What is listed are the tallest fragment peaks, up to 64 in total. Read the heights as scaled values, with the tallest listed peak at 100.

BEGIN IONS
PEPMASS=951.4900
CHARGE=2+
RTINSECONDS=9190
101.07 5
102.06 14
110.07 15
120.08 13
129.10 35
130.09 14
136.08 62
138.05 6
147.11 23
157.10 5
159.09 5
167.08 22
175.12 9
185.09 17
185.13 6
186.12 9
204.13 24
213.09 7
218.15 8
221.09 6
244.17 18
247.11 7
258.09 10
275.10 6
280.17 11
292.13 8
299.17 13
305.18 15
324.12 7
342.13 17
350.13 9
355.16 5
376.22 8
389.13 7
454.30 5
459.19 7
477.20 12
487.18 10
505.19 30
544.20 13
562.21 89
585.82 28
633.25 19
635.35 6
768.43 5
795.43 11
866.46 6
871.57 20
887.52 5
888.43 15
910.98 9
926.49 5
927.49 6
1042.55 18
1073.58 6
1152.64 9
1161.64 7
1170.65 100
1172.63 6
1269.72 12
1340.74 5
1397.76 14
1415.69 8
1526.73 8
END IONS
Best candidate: [Gln->pyro-Glu]-QTEYGAVPGERLLEATGK - 90%
PTMs: cyclisation to pyroglutamate on the N-terminus
Formula: C83H132N22O29
Calculated monoisotopic mass: 1900.9531 Da
Error: +6.5 ppm
Explained intensity: 69%
Cleavages seen: 12 of 17
Organism: Homo sapiens
Measured neutral mass: 1900.965 Da
Fragment assignments: y11 (1170.65) | b5 (562.21) | Y immonium (136.08) | y1-18 (129.10) | b4 (505.19) | y11^2 (585.82) | y2 (204.13) | y1 (147.11) | b6 (633.25) | b3 (342.13) | a2 (185.09) | y3 (305.18) | y1-17 (130.09) | E immonium (102.06) | y14 (1397.76) | b5-18 (544.20) | a4 (477.20) | y12 (1269.72) | b4-18 (487.18) | internal EYG (350.13) | y2-18 (186.12) | y11-18 (1152.64) | internal YGA (292.13) | y4 (376.22) | b14 (1526.73) | b2 (213.09) | b3-18 (324.12) | y12^2 (635.35) | internal YG (221.09) | y10 (1073.58) | Q immonium (101.07) | y8 (887.52) | y13 (1340.74)

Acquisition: Biological source: Homo sapiens. The digesting enzyme was trypsin. The experiment used HCD for fragmentation.